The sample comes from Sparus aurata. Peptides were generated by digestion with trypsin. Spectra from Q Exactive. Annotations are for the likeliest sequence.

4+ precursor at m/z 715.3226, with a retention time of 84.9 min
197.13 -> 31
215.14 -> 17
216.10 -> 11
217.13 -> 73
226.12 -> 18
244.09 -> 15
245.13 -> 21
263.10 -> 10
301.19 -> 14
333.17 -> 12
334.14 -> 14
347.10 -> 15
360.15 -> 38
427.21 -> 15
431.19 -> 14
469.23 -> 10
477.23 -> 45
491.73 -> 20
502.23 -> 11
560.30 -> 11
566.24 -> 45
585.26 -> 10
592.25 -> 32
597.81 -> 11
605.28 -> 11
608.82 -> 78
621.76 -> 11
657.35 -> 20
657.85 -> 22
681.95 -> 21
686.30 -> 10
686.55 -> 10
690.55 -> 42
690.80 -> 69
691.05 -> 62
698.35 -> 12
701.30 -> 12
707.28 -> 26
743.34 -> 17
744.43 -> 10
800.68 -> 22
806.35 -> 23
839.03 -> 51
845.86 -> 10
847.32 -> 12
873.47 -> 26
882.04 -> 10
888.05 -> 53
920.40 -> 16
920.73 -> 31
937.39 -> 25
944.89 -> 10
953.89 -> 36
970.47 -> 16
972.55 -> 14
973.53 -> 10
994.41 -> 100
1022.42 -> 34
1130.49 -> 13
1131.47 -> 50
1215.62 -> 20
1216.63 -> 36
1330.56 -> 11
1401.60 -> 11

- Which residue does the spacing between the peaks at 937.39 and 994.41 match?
  It works out to 57.02, which fits glycine (G) (residue mass 57.02).

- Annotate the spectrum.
  b(2) 197.13
internal TL 215.14
internal PF-CO 217.13
internal PF 245.13
internal FD 263.10
y(3) 333.17
internal FDA 334.14
internal PFD 360.15
internal PFDA 431.19
y(5) 477.23
internal PFDAA 502.23
y(11)++ 566.24
y(6) 592.25
y(12)-NH3++ 621.76
y(20)+++ 681.95
y(27)++++ 690.55
y(27)++++ iso1 690.80
y(27)++++ iso2 691.05
y(14)++ 701.30
y(7) 707.28
y(24)+++ 800.68
y(8) 806.35
y(25)+++ 839.03
y(17)++ 845.86
y(26)+++ 888.05
y(27)+++ 920.40
y(27)+++ iso1 920.73
y(9) 937.39
y(19)-H2O++ 944.89
y(19)++ 953.89
y(10) 994.41
y(20)++ 1022.42
y(11) 1131.47
y(13) 1330.56
y(14) 1401.60

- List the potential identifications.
  VPFDAATLHESSAMAAQHGMVDDGSGEK
Confidence in the match: 99%